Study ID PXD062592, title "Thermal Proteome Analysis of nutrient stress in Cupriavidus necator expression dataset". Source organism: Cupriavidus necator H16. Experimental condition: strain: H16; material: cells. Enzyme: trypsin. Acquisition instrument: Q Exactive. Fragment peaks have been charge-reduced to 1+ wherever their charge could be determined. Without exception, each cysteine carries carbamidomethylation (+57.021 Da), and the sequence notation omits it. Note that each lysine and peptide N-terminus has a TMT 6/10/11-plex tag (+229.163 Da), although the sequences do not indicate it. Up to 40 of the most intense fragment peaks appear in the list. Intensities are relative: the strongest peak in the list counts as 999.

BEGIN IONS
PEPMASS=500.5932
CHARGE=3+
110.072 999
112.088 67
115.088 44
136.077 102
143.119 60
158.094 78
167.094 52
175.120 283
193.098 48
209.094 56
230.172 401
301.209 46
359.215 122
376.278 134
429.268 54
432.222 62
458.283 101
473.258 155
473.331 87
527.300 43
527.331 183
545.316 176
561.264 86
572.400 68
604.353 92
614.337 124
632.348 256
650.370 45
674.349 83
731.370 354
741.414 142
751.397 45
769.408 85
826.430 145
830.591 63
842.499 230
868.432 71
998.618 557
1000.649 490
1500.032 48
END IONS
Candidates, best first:
  EVSSHGLEQER: 99%
Modifications: only the fixed ones
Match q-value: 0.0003
From protein: UDP-N-acetylmuramoyl-L-alanyl-D-glutamate--2,6-diaminopimelate ligase (murE, Q0K6L9)
Protein's organism: Cupriavidus necator
Observed mass: 1498.758 Da
Specificity: one end was not made by the enzyme
Interpreted peaks:
110.072	imm(H)
112.088	imm(R-NH3)
158.094	y1-NH3+
175.120	y1+
230.172	whole tag
359.215	b1+
432.222	y3+
458.283	b2+
527.300	b3-H2O+
545.316	b3+
561.264	y4+
604.353	a4+
614.337	b4-H2O+
632.348	b4+
674.349	y5+
731.370	y6+
741.414	a5+
751.397	b5-H2O+
769.408	b5+
826.430	b6+
868.432	y7+